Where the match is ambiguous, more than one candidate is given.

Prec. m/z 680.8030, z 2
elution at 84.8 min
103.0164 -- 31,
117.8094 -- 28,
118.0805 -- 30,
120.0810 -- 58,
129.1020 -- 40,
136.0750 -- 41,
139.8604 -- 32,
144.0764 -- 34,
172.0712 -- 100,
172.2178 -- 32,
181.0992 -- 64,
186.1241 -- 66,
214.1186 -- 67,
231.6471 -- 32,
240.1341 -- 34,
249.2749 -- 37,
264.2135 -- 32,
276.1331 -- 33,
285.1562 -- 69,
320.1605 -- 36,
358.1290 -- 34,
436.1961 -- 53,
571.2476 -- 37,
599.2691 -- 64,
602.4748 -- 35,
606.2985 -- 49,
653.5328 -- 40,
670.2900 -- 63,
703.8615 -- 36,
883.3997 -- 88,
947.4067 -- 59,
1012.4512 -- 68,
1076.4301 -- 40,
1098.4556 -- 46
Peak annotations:
mz,ion
436.1961,y3
599.2691,y4
670.2900,y5
947.4067,y7
1076.4301,y8
172.0712,b2
285.1562,b3
606.2985,y5-CH4SO
883.3997,y7-CH4SO
1012.4512,y8-CH4SO
144.0764,a2
136.0750,Imm-Y
Plausible peptides: {"NGLENYAYNM(ox)R": "99%"}
Chemical formula: C57H85N17O20S
Calculated mass: 1359.5877 Da
Bonds covered: 6 of 10
Observed mass: 1359.591 Da

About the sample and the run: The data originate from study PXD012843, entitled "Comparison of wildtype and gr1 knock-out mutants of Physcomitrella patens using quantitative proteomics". Sample source (organism): Physcomitrium patens. Recorded for this sample: material: protonema; treatment: high light; time: 1 h; mixed genotypes: wild type background (plastid roGFP2 sensor line) and gr1 knockout. Protease used: trypsin. For these measurements the instrument was Q Exactive and fragmentation was done by HCD.